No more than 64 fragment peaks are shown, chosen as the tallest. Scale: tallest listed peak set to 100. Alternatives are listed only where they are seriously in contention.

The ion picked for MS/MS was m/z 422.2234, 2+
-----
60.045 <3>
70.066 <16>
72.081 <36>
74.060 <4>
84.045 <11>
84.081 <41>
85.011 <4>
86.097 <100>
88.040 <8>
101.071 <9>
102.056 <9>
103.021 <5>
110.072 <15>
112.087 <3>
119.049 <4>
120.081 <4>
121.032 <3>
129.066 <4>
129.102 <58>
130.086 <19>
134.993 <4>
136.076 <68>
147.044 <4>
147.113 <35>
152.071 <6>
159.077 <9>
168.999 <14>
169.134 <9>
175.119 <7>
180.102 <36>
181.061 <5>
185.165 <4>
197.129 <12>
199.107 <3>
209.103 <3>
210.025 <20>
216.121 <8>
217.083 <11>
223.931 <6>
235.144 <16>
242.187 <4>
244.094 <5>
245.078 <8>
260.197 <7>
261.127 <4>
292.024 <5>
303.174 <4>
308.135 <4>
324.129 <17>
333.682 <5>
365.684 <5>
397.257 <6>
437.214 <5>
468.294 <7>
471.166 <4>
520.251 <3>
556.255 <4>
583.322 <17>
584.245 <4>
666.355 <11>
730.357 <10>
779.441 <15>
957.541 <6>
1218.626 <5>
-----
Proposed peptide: LM(ox)DAHLK
Chance of being right: 0.99
PTMs: oxidation on M2 | Calculated monoisotopic mass: 842.4320 Da | Precursor mass error: +0.3 ppm | Cleavages seen: 6 of 6 | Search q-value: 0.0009 | Protein's organism: Saccharomyces cerevisiae | Precursor neutral mass: 842.432 Da | Stretches of unproven order: none
Peak annotations: {"y1": 147.113, "y2": 260.197, "y3": 397.257, "y4": 468.294, "y5": 583.322, "y6": 730.357, "y6^2": 365.684, "b2": 261.127, "b5": 584.245, "y1-H2O": 129.102, "y1-NH3": 130.086, "y2-H2O": 242.187, "y6-CH4SO": 666.355, "y6-CH4SO^2": 333.682, "b2-CH4SO": 197.129, "b5-CH4SO": 520.251, "a5": 556.255, "internal DAH": 324.129, "internal DAHL": 437.214, "internal M(ox)DAH": 471.166, "imm(K-NH3)": 84.081, "imm(L/I)": 86.097, "imm(D)": 88.040, "imm(H)": 110.072}

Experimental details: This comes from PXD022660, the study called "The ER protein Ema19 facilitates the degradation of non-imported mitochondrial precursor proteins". The study's record names Chlamydomonas reinhardtii and Saccharomyces cerevisiae. Enzyme: trypsin. Instrument = Q Exactive HF. These are deconvoluted peaks, so an ion of higher charge, the precursor included, can appear at its 1+ m/z.